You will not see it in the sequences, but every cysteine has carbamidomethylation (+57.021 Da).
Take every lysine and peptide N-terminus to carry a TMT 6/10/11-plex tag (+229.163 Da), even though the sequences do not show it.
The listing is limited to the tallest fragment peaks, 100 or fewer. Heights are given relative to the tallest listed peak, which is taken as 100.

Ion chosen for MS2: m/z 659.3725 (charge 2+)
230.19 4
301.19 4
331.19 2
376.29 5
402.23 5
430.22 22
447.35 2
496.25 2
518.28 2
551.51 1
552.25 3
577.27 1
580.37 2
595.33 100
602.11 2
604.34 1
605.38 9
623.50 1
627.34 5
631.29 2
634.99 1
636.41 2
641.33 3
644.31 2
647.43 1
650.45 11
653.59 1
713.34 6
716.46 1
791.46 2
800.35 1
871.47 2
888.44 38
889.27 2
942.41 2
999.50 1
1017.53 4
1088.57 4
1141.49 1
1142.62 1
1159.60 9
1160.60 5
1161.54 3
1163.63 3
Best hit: AEPGESAAK (confidence 99%)
Formula: C51[13C]8H98N12[15N]2O19 | Calculated monoisotopic mass: 1316.7342 Da | Explained intensity: 40% | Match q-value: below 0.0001 | Precursor neutral mass: 1316.730 Da | Stretches of unproven order: P3-E5
Peaks accounted for:
y(1): 376.29
y(2): 447.35
y(3): 518.28
y(4): 605.38
y(7): 888.44
y(8): 1017.53
b(1): 301.19
b(2): 430.22
b(5): 713.34
b(6): 800.35
b(8): 942.41
a(2): 402.23
precursor-H2O²⁺: 650.45
y(7) iso1: 889.27

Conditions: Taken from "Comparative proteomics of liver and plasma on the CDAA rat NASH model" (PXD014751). Sample from Rattus norvegicus. Experimental condition: strain: Han Wistar (RjHan:WI); time: 12 weeks on diet; diet: CDAA and CSAA animals mixed in one TMT plex. The protease here was trypsin. Tandem mass spectra were obtained on Orbitrap Fusion Lumos by means of CID fragmentation. Fragments were measured at unit resolution, so match them within 0.5 m/z.